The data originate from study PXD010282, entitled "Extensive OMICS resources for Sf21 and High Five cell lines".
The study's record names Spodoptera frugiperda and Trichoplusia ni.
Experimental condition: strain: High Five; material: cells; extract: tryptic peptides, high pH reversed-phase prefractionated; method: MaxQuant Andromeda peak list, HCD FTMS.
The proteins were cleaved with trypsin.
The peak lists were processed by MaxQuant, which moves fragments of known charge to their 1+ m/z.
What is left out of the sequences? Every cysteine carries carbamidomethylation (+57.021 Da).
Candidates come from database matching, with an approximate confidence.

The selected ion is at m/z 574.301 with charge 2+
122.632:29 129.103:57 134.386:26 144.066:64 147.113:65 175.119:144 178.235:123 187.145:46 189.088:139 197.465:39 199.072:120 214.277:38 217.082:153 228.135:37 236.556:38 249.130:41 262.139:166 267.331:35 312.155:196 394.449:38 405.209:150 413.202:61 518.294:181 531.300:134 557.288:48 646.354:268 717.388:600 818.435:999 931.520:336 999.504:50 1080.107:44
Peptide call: DTLTAQLTER
Certainty: 99%
Modified residues: none
Theoretical neutral mass: 1146.5881 Da
Bonds covered: 7 of 9
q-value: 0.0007
Stretches of unproven order: D1-T2, T8-E9
Annotation: [(175.119, "y1"), (405.209, "y3"), (518.294, "y4"), (646.354, "y5"), (717.388, "y6"), (818.435, "y7"), (931.520, "y8"), (217.082, "b2"), (199.072, "b2-H2O"), (312.155, "b3-H2O"), (413.202, "b4-H2O"), (189.088, "a2")]